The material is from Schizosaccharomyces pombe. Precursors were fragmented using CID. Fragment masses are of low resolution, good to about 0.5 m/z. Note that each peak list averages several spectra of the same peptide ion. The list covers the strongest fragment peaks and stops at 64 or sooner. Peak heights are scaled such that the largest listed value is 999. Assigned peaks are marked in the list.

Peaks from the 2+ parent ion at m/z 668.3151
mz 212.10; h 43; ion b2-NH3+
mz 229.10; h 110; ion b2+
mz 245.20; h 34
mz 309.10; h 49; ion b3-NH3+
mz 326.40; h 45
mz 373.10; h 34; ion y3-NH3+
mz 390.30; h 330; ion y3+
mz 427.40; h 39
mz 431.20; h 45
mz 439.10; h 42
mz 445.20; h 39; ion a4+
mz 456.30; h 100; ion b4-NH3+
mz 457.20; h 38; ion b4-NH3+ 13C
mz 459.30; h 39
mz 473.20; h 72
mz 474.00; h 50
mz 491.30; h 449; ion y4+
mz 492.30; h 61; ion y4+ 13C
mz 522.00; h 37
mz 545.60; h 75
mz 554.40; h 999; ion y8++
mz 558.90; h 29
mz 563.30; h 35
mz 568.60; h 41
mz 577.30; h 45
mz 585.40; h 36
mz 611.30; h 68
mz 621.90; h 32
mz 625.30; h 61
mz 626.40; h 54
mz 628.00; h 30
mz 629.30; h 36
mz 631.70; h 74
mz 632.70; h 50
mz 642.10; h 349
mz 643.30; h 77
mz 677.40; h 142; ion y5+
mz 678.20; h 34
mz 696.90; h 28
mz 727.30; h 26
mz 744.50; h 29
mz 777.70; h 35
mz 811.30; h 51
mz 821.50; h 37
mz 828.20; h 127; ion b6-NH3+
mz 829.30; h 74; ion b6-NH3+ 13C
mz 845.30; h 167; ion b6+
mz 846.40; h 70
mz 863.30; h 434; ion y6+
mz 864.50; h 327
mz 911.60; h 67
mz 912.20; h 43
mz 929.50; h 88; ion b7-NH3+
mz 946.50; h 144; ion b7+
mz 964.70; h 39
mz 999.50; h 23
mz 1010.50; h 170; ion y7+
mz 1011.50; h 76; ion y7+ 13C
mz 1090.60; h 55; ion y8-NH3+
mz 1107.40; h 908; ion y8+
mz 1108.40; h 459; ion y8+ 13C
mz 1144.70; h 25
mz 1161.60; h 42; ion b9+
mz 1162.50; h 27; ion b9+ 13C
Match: NNPFWWTSQR (99%)
Formula: C62H82N18O16; Calculated monoisotopic mass: 1334.6156 Da; Share of listed intensity explained: 69%; Order not shown by the fragments: S8-Q9